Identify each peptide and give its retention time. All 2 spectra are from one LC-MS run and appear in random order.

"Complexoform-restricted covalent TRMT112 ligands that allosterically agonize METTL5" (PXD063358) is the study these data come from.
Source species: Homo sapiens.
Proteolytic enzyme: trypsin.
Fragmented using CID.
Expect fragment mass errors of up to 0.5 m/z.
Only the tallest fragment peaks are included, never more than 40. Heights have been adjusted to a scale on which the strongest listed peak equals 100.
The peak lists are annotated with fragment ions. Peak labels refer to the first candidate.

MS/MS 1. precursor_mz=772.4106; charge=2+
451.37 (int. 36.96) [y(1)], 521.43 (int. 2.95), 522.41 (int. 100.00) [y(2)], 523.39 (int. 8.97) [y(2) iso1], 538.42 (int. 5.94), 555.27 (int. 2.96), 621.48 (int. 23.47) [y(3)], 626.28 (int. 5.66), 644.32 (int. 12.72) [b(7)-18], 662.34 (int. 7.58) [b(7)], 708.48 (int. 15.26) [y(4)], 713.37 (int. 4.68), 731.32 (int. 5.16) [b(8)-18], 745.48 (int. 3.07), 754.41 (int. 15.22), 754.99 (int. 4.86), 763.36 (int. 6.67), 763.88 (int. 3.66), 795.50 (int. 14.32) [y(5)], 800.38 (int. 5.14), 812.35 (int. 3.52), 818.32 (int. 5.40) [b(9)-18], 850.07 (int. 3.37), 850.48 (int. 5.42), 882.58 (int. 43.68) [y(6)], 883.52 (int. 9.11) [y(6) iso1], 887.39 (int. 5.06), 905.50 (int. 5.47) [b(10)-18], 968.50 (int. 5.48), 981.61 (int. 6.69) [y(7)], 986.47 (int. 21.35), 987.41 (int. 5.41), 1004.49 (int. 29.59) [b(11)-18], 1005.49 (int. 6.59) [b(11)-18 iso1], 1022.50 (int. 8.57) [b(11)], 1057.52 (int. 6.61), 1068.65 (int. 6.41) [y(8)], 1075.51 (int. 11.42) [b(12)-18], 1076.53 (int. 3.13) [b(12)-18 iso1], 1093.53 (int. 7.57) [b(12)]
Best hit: TSSEASVSSSVAK[TMTpro] (confidence 0.99)
RT: 24.1 min

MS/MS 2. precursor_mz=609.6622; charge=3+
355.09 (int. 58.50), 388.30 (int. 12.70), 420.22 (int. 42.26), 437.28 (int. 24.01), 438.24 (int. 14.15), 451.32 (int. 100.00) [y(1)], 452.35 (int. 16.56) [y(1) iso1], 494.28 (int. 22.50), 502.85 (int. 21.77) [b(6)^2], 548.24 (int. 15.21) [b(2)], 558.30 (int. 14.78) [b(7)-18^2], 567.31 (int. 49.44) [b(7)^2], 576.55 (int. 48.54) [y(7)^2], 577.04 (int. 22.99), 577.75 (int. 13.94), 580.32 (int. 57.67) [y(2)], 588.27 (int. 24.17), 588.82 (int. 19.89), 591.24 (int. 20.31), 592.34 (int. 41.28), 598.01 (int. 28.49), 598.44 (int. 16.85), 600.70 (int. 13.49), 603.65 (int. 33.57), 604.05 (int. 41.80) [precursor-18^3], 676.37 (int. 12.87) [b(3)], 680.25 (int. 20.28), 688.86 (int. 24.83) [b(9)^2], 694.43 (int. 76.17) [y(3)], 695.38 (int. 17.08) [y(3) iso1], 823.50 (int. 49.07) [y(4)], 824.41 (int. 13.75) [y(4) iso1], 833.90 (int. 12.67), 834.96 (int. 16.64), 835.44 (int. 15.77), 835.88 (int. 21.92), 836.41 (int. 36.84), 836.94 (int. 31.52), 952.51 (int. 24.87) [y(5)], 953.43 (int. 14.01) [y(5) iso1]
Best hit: DK[TMTpro]QQAEENEK[TMTpro] (confidence 0.99)
RT: 17.9 min